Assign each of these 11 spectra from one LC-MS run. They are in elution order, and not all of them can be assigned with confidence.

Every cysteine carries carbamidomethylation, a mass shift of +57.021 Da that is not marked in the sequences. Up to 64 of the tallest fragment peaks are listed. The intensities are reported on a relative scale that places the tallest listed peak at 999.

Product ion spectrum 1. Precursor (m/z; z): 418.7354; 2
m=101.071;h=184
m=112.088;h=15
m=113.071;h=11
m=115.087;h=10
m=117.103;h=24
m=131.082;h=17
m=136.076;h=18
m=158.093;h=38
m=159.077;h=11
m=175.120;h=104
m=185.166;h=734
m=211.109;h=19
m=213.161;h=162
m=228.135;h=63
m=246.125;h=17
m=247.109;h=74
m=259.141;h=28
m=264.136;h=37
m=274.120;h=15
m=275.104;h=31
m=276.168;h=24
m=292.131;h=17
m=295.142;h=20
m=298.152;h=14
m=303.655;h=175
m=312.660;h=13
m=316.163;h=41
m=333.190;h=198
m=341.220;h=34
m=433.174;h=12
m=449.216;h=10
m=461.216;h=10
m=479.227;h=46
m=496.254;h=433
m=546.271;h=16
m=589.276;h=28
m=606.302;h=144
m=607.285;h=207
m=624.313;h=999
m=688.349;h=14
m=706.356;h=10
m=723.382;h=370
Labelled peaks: 624.31 (y5), 185.17 (a2), 496.25 (y4), 723.38 (y6), 607.29 (y5-NH3), 333.19 (y3), 101.07 (immonium Q), 303.66 (y5-H2O++), 213.16 (b2), 606.30 (y5-H2O), 175.12 (y1), 228.14 (int(VQ)), 479.23 (y4-NH3), 316.16 (y3-NH3), 158.09 (y1-NH3), 264.14 (int(QY-CO)), 341.22 (b3), 259.14 (y2-NH3), 276.17 (y2), 136.08 (immonium Y), 131.08 (int(GT-CO)), 292.13 (int(QY)), 112.09 (immonium R-NH3), 312.66 (y5++), 159.08 (int(GT)), 706.36 (y6-NH3)
Sequence: IVQYGTR (99%)

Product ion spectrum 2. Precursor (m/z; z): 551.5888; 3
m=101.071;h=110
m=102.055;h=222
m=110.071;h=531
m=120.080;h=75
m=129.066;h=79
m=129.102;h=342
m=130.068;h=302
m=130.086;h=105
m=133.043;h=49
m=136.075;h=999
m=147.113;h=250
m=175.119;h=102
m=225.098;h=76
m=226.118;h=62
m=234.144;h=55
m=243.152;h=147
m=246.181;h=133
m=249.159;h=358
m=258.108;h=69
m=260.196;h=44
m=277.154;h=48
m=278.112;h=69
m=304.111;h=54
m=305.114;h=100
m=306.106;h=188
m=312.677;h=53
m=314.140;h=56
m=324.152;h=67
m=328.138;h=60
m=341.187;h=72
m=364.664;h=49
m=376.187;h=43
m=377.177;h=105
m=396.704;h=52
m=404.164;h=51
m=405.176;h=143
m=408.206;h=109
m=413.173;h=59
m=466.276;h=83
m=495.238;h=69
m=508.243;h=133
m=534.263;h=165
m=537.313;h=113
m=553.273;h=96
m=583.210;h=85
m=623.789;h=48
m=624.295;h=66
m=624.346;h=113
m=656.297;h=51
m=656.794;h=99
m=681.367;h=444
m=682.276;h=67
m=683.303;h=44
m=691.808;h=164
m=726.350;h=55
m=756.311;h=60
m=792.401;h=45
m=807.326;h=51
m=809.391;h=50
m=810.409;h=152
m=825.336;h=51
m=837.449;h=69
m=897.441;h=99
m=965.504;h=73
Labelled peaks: 136.08 (immonium Y), 110.07 (immonium H), 681.37 (y6), 129.10 (y1-H2O), 130.07 (a1), 147.11 (y1), 102.06 (immonium E), 691.81 (y12++), 810.41 (y7), 243.15 (a2), 624.35 (y5), 537.31 (y4), 408.21 (b3), 130.09 (y1-NH3), 897.44 (y8), 466.28 (y3), 225.10 (int(HS)), 341.19 (y6++), 495.24 (b4), 328.14 (b5++), 756.31 (b6), 413.17 (b7-H2O++), 312.68 (y5++), 396.70 (y7-H2O++), 825.34 (b7-H2O), 133.04 (immonium C(cam)), 792.40 (y7-H2O)
Sequence: [+26.0157]-MLHSCTSEGSAYRK (85%) / something unlisted (15%)

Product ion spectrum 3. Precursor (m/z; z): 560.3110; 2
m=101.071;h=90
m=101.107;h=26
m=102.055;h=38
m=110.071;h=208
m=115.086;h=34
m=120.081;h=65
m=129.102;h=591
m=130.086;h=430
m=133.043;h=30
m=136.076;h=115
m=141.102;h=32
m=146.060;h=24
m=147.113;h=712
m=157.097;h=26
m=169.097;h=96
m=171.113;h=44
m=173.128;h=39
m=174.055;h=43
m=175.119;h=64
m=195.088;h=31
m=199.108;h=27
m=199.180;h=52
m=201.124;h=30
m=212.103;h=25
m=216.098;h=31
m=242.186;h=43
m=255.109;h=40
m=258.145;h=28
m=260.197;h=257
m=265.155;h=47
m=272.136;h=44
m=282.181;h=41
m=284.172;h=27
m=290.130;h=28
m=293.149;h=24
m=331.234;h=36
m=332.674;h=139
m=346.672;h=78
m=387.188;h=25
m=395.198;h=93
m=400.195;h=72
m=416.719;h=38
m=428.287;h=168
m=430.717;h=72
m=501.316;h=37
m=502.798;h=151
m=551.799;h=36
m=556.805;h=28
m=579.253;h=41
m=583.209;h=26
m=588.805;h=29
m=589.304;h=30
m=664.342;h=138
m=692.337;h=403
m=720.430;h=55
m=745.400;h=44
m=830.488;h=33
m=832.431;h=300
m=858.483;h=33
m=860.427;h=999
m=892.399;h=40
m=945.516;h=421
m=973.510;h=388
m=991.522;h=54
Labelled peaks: none made
Sequence: no confident match

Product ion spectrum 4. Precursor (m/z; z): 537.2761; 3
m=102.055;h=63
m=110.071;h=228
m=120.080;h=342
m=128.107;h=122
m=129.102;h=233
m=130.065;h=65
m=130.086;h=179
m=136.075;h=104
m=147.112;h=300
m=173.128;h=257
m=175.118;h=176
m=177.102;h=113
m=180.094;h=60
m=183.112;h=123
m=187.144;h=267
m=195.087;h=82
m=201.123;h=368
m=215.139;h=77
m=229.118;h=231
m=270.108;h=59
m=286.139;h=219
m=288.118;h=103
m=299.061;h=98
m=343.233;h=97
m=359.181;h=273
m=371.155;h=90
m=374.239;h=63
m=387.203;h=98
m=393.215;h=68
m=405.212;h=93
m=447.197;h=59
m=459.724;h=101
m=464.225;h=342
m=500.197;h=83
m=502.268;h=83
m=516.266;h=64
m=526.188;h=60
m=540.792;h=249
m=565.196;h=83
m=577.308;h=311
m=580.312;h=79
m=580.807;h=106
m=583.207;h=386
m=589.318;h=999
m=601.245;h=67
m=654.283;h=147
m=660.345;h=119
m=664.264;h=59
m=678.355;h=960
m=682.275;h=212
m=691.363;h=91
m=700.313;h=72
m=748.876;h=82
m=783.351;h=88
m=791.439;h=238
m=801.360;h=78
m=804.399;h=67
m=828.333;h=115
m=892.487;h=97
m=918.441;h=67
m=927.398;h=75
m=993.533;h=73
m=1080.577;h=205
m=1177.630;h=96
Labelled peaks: 678.36 (y5), 201.12 (b2), 464.23 (y3), 577.31 (y4), 359.18 (y2-H2O), 173.13 (a2), 791.44 (y6), 175.12 (y1), 183.11 (b2-H2O), 660.35 (y5-H2O), 288.12 (int(TDA)), 892.49 (y7), 801.36 (b8-H2O), 993.53 (y8), 700.31 (b7-H2O), 102.06 (immonium E), 447.20 (y3-NH3), 270.11 (int(TDA-H2O))
Sequence: VTDATETTITISW[+15.9949]R (75%) / something unlisted (25%)

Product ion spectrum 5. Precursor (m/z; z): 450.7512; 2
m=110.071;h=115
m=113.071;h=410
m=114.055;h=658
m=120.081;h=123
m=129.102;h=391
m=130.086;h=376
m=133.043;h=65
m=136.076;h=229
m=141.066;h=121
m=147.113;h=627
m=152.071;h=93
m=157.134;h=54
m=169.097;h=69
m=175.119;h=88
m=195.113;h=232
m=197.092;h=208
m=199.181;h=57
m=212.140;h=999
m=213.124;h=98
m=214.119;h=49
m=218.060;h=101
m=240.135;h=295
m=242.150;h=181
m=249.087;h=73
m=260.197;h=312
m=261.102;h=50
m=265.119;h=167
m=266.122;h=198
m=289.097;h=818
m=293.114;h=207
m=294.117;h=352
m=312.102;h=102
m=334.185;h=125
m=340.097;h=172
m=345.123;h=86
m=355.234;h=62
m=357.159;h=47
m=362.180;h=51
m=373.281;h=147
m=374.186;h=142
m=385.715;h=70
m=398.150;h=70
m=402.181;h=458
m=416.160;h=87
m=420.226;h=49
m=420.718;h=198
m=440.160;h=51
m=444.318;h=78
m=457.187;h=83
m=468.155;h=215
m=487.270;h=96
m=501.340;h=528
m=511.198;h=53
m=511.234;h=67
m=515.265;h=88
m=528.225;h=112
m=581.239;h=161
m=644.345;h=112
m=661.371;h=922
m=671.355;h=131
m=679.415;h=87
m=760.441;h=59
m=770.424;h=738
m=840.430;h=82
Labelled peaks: 212.14 (a2), 661.37 (y6), 289.10 (int(CGA)), 147.11 (y1), 501.34 (y5), 402.18 (int(CGAL)), 113.07 (a1), 129.10 (y1-H2O), 130.09 (y1-NH3), 260.20 (y2), 240.14 (b2), 242.15 (int(GAL)), 373.28 (y3), 141.07 (b1), 528.23 (b5), 644.35 (y6-NH3), 457.19 (b4), 444.32 (y4), 133.04 (immonium C(cam)), 355.23 (int(GALI)), 760.44 (y7), 511.20 (b5-NH3), 440.16 (b4-NH3)
Sequence: [+26.0157]-NVCGALIK (85%) / something unlisted (15%)

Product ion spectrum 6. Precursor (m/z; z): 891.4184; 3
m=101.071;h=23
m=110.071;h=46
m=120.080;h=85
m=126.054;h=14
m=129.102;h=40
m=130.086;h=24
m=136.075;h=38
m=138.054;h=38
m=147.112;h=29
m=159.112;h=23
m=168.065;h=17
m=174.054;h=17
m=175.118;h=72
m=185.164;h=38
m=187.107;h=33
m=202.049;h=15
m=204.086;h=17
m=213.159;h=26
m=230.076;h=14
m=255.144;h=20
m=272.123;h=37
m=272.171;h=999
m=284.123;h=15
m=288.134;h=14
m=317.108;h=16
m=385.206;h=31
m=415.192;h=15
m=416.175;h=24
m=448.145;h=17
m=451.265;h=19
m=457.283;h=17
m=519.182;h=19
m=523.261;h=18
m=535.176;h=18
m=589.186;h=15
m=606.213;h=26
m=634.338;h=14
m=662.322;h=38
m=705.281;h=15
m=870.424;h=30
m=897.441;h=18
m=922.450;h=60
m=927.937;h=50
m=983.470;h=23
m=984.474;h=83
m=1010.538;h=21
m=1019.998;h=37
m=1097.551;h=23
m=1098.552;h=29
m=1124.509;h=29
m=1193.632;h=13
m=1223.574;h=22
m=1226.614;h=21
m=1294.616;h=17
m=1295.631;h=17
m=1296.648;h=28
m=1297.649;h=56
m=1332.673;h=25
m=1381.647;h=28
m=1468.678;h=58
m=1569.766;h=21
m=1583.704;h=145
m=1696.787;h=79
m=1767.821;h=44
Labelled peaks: 272.17 (y2), 984.47 (y18++), 175.12 (y1), 927.94 (y17++), 1020.00 (y19++), 187.11 (b2), 870.42 (y16++), 416.18 (b4), 159.11 (a2), 255.14 (y2-NH3), 519.18 (int(DNW[+31.9898]A)), 535.18 (int(SDNW[+31.9898])), 448.15 (int(DNW[+31.9898])), 317.11 (int(SDN)), 705.28 (b6), 284.12 (b3-H2O), 230.08 (int(DN))
Sequence: VSDNW[+31.9898]AIDSSAVSDWNVGRPPDPR (40%) / something unlisted (60%)

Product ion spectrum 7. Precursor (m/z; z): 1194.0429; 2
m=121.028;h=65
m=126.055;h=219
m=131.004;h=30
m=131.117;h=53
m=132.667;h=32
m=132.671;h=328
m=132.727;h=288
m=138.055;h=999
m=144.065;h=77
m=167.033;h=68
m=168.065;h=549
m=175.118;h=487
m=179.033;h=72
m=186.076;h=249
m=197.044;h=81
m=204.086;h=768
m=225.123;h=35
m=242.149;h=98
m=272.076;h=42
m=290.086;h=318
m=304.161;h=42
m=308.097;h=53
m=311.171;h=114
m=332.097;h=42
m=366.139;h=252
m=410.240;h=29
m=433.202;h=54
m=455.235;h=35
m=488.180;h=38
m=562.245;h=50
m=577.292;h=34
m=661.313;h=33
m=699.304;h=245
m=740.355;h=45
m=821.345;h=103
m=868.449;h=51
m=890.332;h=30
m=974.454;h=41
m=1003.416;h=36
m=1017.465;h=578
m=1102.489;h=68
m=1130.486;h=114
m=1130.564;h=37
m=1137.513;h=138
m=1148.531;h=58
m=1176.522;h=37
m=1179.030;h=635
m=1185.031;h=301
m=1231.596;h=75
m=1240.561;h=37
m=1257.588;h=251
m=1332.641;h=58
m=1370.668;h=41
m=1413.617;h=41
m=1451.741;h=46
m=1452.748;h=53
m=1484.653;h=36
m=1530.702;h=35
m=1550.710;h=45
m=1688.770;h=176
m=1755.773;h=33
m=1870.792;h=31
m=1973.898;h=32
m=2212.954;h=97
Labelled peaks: 175.12 (y1), 1185.03 (p-H2O++), 1257.59 (y10), 699.30 (b7), 1688.77 (y14), 1137.51 (y20++), 1130.49 (b11), 2212.95 (b20), 1102.49 (a11), 740.36 (y6), 974.45 (y8), 1370.67 (y11), 1413.62 (b13), 1240.56 (y10-NH3), 1484.65 (b14), 455.24 (b5), 1530.70 (y12), 577.29 (y5)
Sequence: [+26.0157]-SGAGREDSACIPWAYYSTVDR (85%) / something unlisted (15%)

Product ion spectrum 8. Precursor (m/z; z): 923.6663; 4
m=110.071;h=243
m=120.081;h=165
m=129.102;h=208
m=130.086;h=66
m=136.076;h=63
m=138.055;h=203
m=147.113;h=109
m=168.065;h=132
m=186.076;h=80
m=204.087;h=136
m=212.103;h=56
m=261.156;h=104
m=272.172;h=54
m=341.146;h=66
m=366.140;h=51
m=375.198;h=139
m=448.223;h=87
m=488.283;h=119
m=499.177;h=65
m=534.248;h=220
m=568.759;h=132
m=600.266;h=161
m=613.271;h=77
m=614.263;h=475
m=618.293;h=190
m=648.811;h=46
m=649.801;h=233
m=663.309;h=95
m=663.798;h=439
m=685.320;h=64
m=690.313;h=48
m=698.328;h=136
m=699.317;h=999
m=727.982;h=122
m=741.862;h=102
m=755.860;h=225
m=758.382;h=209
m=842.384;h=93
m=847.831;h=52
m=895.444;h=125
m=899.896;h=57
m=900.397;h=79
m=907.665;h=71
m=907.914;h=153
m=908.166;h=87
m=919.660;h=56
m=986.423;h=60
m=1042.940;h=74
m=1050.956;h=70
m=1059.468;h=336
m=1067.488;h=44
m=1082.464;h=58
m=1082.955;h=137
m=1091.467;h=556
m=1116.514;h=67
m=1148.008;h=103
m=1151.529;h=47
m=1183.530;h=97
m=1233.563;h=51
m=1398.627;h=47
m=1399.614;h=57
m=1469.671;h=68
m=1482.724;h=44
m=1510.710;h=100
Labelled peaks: 699.32 (b12++), 1091.47 (y19++), 614.26 (b10++), 663.80 (b11++), 1059.47 (y19-CH4SO++), 110.07 (immonium H), 755.86 (b13++), 534.25 (b9++), 758.38 (b6), 129.10 (y1-H2O), 120.08 (immonium F), 600.27 (y15+++), 907.91 (p-CH4SO++++ iso1), 375.20 (y3), 1082.96 (y19-NH3++), 895.44 (b7), 727.98 (y19+++), 488.28 (y4), 147.11 (y1), 261.16 (y2), 1148.01 (y20++), 1510.71 (b13), 1183.53 (y21++), 842.38 (y14++), 908.17 (p-CH4SO++++ iso2), 448.22 (b7++), 900.40 (y15++ iso1), 1042.94 (y18++), 907.67 (p-CH4SO++++), 130.09 (y1-NH3), 499.18 (int(PNGDD)), 1082.46 (y19-H2O++), 899.90 (y15++), 212.10 (int(PN)), 690.31 (b12-H2O++), 1151.53 (y21-CH4SO++), 1482.72 (a13), 1067.49 (b9)
Sequence: [+27.9949]-ERFPSLHGDCVALPNGDDGECRGNLFM[+15.9949]DINNK (20%) / ERFPS[+27.9949]LHGDCVALPNGDDGECRGNLFM[+15.9949]DINNK (15%) / something unlisted (65%)
The fragments leave the site open.

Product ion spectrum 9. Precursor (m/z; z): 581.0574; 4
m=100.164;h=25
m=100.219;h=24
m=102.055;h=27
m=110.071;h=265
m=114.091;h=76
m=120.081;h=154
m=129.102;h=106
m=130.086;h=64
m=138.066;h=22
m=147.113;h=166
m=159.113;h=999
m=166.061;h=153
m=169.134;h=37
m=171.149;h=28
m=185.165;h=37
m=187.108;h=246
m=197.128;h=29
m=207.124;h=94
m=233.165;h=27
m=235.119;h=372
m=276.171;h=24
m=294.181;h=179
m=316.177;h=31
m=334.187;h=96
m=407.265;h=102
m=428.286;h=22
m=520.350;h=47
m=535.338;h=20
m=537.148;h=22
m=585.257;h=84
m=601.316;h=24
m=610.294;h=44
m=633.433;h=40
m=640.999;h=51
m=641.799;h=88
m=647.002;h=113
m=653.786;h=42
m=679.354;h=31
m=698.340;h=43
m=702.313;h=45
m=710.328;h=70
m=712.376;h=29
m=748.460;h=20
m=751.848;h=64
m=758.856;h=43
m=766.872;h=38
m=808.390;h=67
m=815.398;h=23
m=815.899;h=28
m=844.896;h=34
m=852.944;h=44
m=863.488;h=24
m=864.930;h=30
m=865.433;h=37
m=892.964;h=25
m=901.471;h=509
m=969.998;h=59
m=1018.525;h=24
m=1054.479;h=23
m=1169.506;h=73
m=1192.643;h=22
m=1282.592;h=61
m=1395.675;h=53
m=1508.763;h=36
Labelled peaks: 159.11 (a2), 901.47 (y16++), 235.12 (int(PH)), 110.07 (immonium H), 187.11 (b2), 294.18 (y2), 147.11 (y1), 120.08 (immonium F), 647.00 (y17+++), 129.10 (y1-H2O), 407.27 (y3), 334.19 (int(VPH)), 207.12 (int(PH-CO)), 130.09 (y1-NH3), 970.00 (y17++), 520.35 (y4), 852.94 (y15++), 610.29 (int(PGSRPD)), 633.43 (y5), 169.13 (int(VP-CO)), 844.90 (b16++), 679.35 (y18+++), 712.38 (y19+++), 197.13 (int(VP)), 102.06 (immonium E), 892.96 (y16-NH3++), 863.49 (y7), 1018.53 (y18++), 601.32 (y16+++), 276.17 (y2-H2O), 1192.64 (y10), 748.46 (y6)
Sequence: SVVPHPGSRPDSLEDDLILFK (99%)

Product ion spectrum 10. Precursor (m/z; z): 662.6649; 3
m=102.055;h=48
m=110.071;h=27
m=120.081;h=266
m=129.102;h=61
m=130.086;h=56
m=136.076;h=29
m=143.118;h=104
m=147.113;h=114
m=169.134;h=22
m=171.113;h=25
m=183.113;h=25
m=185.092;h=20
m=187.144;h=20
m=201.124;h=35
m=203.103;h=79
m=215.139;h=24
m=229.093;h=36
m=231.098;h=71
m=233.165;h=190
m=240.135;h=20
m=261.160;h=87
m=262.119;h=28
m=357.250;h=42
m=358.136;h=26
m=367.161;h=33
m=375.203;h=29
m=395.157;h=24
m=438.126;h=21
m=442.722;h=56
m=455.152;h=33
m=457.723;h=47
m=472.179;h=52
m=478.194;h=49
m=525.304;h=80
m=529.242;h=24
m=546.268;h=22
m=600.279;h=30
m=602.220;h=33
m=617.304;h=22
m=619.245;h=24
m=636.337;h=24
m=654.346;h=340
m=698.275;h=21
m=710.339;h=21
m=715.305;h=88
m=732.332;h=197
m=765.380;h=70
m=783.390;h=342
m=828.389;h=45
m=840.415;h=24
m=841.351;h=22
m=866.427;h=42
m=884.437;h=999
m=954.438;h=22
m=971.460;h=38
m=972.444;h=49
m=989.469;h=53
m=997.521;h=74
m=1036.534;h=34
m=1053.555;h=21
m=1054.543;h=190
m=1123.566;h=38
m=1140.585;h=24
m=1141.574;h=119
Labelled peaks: 884.44 (y8), 783.39 (y7), 654.35 (y6), 120.08 (immonium F), 732.33 (b7), 1054.54 (y10), 233.17 (a2), 1141.57 (y11), 147.11 (y1), 143.12 (int(GI-CO)), 715.31 (b7-NH3), 261.16 (b2), 525.30 (y5), 203.10 (int(TE-CO)), 997.52 (y9), 231.10 (int(TE)), 765.38 (y7-H2O), 129.10 (y1-H2O), 442.72 (y8++), 130.09 (y1-NH3), 989.47 (b10), 972.44 (b10-NH3), 102.06 (immonium E), 828.39 (b8-NH3), 357.25 (y3), 866.43 (y8-H2O), 971.46 (b10-H2O), 1123.57 (y11-H2O), 229.09 (int(NN)), 201.12 (int(LS)), 1036.53 (y10-H2O), 600.28 (b6-NH3), 375.20 (b3), 262.12 (int(FN)), 358.14 (int(NGAD)), 171.11 (int(GI)), 183.11 (int(LS-H2O)), 636.34 (y6-H2O), 529.24 (b5-NH3), 215.14 (int(IT)), 395.16 (int(EN[-17.0265]AP)), 546.27 (b5), 617.30 (b6), 187.14 (int(IT-CO))
Sequence: IFNNGADLSGITEEN[-17.0265]APLK (75%) / something unlisted (25%)

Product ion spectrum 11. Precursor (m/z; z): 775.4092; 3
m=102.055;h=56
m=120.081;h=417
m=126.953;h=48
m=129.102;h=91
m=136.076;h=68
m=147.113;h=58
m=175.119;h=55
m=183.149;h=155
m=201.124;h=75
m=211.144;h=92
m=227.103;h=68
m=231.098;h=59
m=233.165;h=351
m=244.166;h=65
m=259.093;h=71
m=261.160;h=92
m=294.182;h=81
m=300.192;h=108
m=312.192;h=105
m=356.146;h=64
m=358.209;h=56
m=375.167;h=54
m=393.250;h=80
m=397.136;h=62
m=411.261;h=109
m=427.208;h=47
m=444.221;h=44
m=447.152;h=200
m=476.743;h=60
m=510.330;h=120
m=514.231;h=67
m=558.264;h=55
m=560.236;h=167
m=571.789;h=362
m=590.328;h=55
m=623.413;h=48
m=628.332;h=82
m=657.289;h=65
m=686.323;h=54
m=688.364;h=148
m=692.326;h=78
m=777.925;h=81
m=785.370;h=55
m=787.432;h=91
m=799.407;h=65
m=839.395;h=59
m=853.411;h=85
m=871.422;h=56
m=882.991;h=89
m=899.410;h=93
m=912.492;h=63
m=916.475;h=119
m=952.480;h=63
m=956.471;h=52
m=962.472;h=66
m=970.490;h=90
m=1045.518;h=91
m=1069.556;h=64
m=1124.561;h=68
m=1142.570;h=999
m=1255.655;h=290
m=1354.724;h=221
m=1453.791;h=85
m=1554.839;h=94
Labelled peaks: 1142.57 (y10), 120.08 (immonium F), 571.79 (y10++), 233.17 (a2), 1255.66 (y11), 1354.72 (y12), 447.15 (int(FDSD[-18.0106])), 560.24 (b5), 183.15 (int(PI-CO)), 688.36 (y6), 510.33 (int(PITVV)), 916.48 (y8), 411.26 (int(PITV)), 300.19 (int(TVV)), 312.19 (int(PIT)), 1554.84 (y14), 261.16 (b2), 211.14 (int(PI)), 129.10 (y1-H2O), 787.43 (y7), 1045.52 (y9), 970.49 (b9), 882.99 (y16++), 853.41 (b8-H2O), 1453.79 (y13), 628.33 (y11++), 294.18 (int(PIT-H2O)), 777.93 (y14++), 201.12 (int(TV)), 259.09 (int(EE)), 227.10 (int(PE)), 1124.56 (y10-H2O), 244.17 (y2), 657.29 (b6), 356.15 (int(PEE)), 1069.56 (b10), 952.48 (b9-H2O), 397.14 (int(DSD[-18.0106]P)), 231.10 (int(EE-CO)), 147.11 (y1), 102.06 (immonium E), 358.21 (y3), 871.42 (b8), 623.41 (int(PITVVL))
Sequence: LFDSD[-18.0106]PITVVLPEEVSKDNPK (35%) / LFD[-18.0106]SDPITVVLPEEVSKDNPK (35%) / LFDS[-18.0106]DPITVVLPEEVSKDNPK (15%)
The fragments leave the site open.

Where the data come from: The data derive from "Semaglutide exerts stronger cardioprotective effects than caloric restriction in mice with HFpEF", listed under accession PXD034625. Organism(s): Mus musculus. The sample: material: blood plasma. enzyme=trypsin. Precursors were fragmented using HCD.